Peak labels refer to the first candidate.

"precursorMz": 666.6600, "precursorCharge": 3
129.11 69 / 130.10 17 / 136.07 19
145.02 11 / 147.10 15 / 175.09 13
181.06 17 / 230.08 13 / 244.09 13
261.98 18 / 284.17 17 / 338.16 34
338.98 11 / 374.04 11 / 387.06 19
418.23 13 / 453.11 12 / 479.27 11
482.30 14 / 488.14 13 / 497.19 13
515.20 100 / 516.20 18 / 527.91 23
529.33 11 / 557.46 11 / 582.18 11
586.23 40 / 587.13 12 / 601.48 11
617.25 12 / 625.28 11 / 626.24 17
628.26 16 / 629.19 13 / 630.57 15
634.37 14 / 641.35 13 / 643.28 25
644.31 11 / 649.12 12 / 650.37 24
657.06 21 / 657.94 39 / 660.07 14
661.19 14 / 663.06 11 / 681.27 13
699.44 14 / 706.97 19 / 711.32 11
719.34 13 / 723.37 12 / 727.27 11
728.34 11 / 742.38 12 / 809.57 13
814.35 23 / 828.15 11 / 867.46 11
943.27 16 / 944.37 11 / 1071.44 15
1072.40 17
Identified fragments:
  147.10 y1
  418.23 y4
  515.20 y5
  586.23 y6
  699.44 y7
  814.35 y8
  1072.40 y10
  643.28 b6
  650.37 b12^2
  706.97 b13^2
  742.38 b14^2
  497.19 y5-H2O
  681.27 y7-H2O
  625.28 b6-H2O
  626.24 b6-NH3
  641.35 b12-H2O^2
  129.11 b2^2 or y1-H2O
  516.20 y5 isotope
  587.13 y6 isotope
  644.31 b6 isotope
Top hit: KKAEDAPADEEDLAPPSSK
ID confidence: 0.99
Modified residues: none | Formula: C84H136N22O34 | Calculated monoisotopic mass: 1996.9589 Da | Intensity explained: 43% | Bond coverage: 8 of 18 | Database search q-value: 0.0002 | From protein: Jumonji, AT rich interactive domain protein 2 (Jarid2, Q9VT00) | Position in protein: 569-587 | Protein's organism: Drosophila melanogaster | Neutral mass: 1996.958 Da | Order taken from the database: K1-A6, P7-D9, P16-S18

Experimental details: Species listed for the study: Drosophila melanogaster and Homo sapiens. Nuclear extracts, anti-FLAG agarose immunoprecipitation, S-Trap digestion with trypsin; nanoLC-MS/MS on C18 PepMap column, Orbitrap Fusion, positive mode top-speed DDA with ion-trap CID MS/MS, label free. Protease for the digest: trypsin. Spectra were acquired on Orbitrap Fusion. The fragment scans are low resolution (about ±0.5 m/z).